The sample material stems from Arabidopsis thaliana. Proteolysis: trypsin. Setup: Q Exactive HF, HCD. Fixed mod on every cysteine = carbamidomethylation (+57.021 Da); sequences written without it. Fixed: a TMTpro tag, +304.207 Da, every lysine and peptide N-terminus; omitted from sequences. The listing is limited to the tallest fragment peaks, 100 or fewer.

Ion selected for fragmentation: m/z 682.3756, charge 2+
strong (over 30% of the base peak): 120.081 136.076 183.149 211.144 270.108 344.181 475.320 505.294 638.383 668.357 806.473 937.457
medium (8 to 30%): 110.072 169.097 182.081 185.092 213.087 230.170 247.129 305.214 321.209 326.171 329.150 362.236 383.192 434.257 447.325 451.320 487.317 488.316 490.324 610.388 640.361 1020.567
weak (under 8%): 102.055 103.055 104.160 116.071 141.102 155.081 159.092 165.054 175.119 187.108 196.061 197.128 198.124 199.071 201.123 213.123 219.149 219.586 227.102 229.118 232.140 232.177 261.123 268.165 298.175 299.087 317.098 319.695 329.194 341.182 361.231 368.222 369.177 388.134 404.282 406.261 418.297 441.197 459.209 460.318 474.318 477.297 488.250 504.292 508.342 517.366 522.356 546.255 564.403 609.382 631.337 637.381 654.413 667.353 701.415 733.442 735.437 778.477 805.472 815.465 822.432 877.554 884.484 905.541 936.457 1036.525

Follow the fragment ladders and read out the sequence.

The neutral mass is 1362.737 Da for the 2+ precursor at m/z 682.3756.

Take water plus a proton (19.018) as the start and read the y series from the C-terminus:
y2 247.129: +228.111 = perhaps D + L/I, or E + V, or M + P (order unknown)
y3 344.181: +97.052 = P
y4 459.209: +115.028 = D
MH+ - last y ion: 904.53 = a stretch that the mass alone does not identify

b ladder (N-terminus first), start = proton (1.007):
b1 362.236: +361.229 = G with the terminal +304.21
b2 475.320: +113.084 = L/I
b3 638.383: +163.063 = Y
b4 735.437: +97.054 = P
b5 806.473: +71.036 = A
b6 905.541: +99.068 = V
b7 1020.567: +115.026 = D
The gap from the last b ion to the whole peptide (MH+, less water) is 325.17, which corresponds to a stretch that the mass alone does not identify

The steps fix GLYPAVDP(228.111 Da), where a mass stands for residues that they leave open. Any L could be I.

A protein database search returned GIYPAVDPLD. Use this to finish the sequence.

228.111: LD, 228.111 by calculation
Peptide mass: 1362.736 Da (calculated).

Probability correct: 0.99
Fragment assignments: 136.076 -> immonium Y | 229.118 -> y2-H2O | 247.129 -> y2 | 268.165 -> int PAV | 305.214 -> whole tag | 326.171 -> y3-H2O | 344.181 -> y3 | 362.236 -> b1 | 383.192 -> int PAVD | 441.197 -> y4-H2O | 447.325 -> a2 | 459.209 -> y4 | 475.320 -> b2 | 610.388 -> a3 | 638.383 -> b3 | 735.437 -> b4 | 778.477 -> a5 | 806.473 -> b5 | 905.541 -> b6 | 1020.567 -> b7